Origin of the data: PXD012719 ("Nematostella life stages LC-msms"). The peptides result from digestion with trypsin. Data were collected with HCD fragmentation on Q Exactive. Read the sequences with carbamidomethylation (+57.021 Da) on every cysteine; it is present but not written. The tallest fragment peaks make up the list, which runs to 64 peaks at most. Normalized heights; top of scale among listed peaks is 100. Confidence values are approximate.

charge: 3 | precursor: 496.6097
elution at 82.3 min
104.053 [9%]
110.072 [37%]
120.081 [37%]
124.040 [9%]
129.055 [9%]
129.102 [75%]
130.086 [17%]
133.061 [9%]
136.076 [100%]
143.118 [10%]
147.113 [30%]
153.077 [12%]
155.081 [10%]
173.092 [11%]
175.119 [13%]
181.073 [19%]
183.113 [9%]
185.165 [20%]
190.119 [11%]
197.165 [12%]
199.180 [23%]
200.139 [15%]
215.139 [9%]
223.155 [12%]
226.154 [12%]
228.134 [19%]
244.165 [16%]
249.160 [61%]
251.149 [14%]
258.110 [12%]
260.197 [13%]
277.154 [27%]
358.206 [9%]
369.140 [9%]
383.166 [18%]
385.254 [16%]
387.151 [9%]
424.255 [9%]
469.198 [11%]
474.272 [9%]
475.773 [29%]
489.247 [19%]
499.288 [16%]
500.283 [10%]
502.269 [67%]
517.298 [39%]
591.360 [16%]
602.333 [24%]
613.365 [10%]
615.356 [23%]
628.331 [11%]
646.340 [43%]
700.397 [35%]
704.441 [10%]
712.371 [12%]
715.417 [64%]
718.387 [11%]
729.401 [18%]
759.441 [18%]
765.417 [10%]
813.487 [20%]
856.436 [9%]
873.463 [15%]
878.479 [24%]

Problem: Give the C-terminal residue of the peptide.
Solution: Lysine (K)

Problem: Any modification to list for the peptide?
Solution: No, none.

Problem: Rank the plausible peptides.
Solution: KMEIINLEEQIK (confident)

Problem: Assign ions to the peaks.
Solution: {"imm. M": 104.053, "y1-H2O+": 129.102, "y1-NH3+": 130.086, "y1+": 147.113, "y2+": 260.197, "internal-EEQ-H2O": 369.140, "internal-EEQ": 387.151, "a4+": 474.272, "y4-H2O+": 499.288, "b4+": 502.269, "y4+": 517.298, "b5+": 615.356, "y5-H2O+": 628.331, "y5+": 646.340, "b6-NH3+": 712.371, "b6+": 729.401, "y7-NH3+": 856.436, "y7+": 873.463}

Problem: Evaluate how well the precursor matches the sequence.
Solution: We calculate m/z 496.6094, so the error is +0.5 ppm.